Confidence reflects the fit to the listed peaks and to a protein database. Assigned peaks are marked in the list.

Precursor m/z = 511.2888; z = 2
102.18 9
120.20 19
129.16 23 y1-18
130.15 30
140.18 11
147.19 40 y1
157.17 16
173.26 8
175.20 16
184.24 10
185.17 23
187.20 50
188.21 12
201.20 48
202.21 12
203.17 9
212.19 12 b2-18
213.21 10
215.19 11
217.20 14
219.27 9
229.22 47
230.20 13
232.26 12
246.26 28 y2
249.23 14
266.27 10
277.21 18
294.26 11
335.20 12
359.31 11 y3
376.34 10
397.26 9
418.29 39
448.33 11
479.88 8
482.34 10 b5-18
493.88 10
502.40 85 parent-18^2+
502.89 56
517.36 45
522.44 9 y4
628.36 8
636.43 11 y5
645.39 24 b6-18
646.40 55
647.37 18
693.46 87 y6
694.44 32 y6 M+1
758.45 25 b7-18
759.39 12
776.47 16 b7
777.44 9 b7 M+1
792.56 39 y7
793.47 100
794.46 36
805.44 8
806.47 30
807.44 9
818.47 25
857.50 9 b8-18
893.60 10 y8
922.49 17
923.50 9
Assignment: QTVGNYLVK
P(correct): 99%
Other candidates: none found
Chemical formula: C46H76N12O14
Precursor error: +2.6 ppm
Explained intensity: 33%
Bonds covered: 8 of 8
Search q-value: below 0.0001
Protein match: Tyrosine--tRNA ligase (Nmar_1751, A9A2X0)
Residues: 317-325
Organism: Nitrosopumilus maritimus
Measured neutral mass: 1020.563 Da
Order not shown by the fragments: none

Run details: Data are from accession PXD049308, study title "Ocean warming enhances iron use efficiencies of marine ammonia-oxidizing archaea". The specimen is from Nitrosopumilus maritimus SCM1. The sample: strain: SCM1; material: whole cells; medium: trace metal clean medium with 1 mM ammonia. Proteins were digested with trypsin. Acquisition was done on Orbitrap Fusion. Fragment masses are of low resolution, good to about 0.5 m/z.